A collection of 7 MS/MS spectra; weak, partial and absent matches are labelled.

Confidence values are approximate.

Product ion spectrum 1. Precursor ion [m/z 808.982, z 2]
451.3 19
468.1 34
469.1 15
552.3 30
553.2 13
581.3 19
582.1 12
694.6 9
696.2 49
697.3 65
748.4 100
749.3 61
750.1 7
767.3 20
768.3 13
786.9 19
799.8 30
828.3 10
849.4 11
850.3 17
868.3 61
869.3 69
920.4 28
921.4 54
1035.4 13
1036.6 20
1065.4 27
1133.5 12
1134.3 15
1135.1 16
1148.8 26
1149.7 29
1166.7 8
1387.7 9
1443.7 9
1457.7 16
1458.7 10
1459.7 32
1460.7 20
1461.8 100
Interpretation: (tmtpro)-YLDATPVTK(tmtpro) picked at isotope +1
Posterior probability: 99%
Explained peaks:
451.3: y1
552.3: y2
748.4: y4
849.4: y5
920.4: y6
1035.4: y7
1148.8: y8
468.1: b1
581.3: b2
696.2: b3
767.3: b4
868.3: b5
850.3: b5-H2O
1036.6: a7
749.3: y4 iso1

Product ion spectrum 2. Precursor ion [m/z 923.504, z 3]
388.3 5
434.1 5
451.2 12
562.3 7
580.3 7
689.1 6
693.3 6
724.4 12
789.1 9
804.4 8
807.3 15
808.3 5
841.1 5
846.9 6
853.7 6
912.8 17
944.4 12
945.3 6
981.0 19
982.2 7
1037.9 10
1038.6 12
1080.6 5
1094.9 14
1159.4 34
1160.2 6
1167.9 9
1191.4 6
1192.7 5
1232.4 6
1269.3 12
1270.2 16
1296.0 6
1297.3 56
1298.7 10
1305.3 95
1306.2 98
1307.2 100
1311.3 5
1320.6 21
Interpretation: (tmtpro)-EQLEEEEEAK(tmtpro)HNLEK(tmtpro) picked at isotope +1
Posterior probability: 99%
Explained peaks:
451.2: y1
580.3: y2
693.3: y3
807.3: y4
944.4: y5
689.1: y6++
724.4: y7++
789.1: y8++
853.7: y9++
1167.9: y14++
434.1: b1
804.4: b4
1191.4: b7
1320.6: b8
912.8: b10++
981.0: b11++
1037.9: b12++
1159.4: b14++
808.3: y4 iso1
945.3: y5 iso1

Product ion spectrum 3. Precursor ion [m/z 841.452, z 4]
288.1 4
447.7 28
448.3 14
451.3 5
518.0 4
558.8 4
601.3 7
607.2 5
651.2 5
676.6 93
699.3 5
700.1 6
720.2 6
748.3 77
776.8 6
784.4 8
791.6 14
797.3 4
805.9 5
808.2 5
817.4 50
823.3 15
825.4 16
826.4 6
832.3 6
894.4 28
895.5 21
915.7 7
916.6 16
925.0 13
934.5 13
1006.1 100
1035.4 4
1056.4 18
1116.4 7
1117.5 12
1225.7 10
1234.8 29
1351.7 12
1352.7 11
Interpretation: (tmtpro)-ASGSFAPISQTPPSFSPPPPLVPPAPEDLR picked at isotope +2
Posterior probability: 85%
Explained peaks:
288.1: y2
700.1: y6
797.3: y7
894.4: y8
447.7: y8++
699.3: y13++
748.3: y14++
791.6: y15++
1056.4: y20++
607.2: b4
825.4: b6
1035.4: b8
1351.7: b11
676.6: b11++
817.4: b14++
934.5: b16++
925.0: b16-H2O++
826.4: b6 iso1
895.5: y8 iso1
1352.7: b11 iso1

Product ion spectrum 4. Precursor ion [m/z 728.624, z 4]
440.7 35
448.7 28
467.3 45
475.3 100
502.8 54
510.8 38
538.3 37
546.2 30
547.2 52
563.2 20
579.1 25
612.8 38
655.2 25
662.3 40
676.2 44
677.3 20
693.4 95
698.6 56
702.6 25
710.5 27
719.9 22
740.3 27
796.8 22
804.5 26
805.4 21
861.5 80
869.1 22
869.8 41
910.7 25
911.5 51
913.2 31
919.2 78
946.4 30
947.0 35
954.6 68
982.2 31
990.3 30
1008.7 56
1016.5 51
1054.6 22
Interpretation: not identified

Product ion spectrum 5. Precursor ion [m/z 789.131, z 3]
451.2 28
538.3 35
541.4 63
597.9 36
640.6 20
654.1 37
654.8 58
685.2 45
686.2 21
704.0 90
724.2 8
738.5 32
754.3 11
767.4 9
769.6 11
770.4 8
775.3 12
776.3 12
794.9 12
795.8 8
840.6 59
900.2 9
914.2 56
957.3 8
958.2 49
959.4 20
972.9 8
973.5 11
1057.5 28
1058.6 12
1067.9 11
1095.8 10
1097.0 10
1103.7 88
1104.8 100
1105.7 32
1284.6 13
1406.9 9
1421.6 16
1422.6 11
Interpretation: (tmtpro)-DNK(tmtpro)DLIVC(cam)LFSK(tmtpro) picked at isotope +1
Posterior probability: 99%
Explained peaks:
451.2: y1
538.3: y2
685.2: y3
1057.5: y6
973.5: y11++
541.4: b4++
597.9: b5++
654.8: b6++
1406.9: b7
704.0: b7++
840.6: b9++
914.2: b10++
957.3: b11++
686.2: y3 iso1
1058.6: y6 iso1

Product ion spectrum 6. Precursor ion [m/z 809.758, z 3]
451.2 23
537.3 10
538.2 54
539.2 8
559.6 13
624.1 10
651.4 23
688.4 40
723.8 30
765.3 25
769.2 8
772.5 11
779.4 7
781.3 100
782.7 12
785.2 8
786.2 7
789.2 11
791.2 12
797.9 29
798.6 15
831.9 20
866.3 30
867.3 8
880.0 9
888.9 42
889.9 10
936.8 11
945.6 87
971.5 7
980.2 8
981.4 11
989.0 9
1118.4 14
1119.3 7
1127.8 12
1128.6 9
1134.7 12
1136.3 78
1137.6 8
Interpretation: (tmtpro)-RQAEEAEEQAN(deam)TNLSK(tmtpro)
Posterior probability: 98%
Explained peaks:
451.2: y1
538.2: y2
651.4: y3
765.3: y4
866.3: y5
981.4: y6
789.2: b4
1118.4: b7
559.6: b7++
624.1: b8++
688.4: b9++
723.8: b10++
781.3: b11++
831.9: b12++
888.9: b13++
945.6: b14++
989.0: b15++
880.0: b13-H2O++
936.8: b14-NH3++ or b14-H2O++
539.2: y2 iso1
867.3: y5 iso1
1119.3: b7 iso1

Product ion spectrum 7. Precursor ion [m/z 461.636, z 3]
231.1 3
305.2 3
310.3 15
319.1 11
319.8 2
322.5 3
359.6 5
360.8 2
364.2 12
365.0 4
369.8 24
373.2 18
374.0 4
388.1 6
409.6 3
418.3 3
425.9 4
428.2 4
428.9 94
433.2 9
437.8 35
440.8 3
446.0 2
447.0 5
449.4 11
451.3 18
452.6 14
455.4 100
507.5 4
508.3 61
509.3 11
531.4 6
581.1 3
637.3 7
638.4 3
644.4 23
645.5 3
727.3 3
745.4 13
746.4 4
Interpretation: (tmtpro)-LILTEGK(tmtpro) picked at isotope +1
Posterior probability: 99%
Explained peaks:
451.3: y1
508.3: y2
637.3: y3
319.1: y3++
369.8: y4++
418.3: b1
531.4: b2
644.4: b3
745.4: b4
373.2: b4++
437.8: b5++
433.2: y1-H2O
364.2: b4-H2O++
428.9: b5-H2O++
455.4: prec-H2O+++
509.3: y2 iso1
638.4: y3 iso1
645.5: b3 iso1
746.4: b4 iso1

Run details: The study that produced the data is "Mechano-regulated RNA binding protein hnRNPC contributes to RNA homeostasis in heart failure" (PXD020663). Organism: Homo sapiens. FASP tryptic digestion, TMTpro 16-plex or TMT 10-plex labelling, basic reversed-phase prefractionation into 10 concatenated fractions, nanoLC on C18 Orbitrap Fusion Lumos, data-dependent SPS-MS3 reporter quantitation. Proteins were proteolysed with trypsin. The mass spectrometer used was Orbitrap Fusion Lumos, with CID as the fragmentation method. Expect fragment mass errors of up to 0.5 m/z.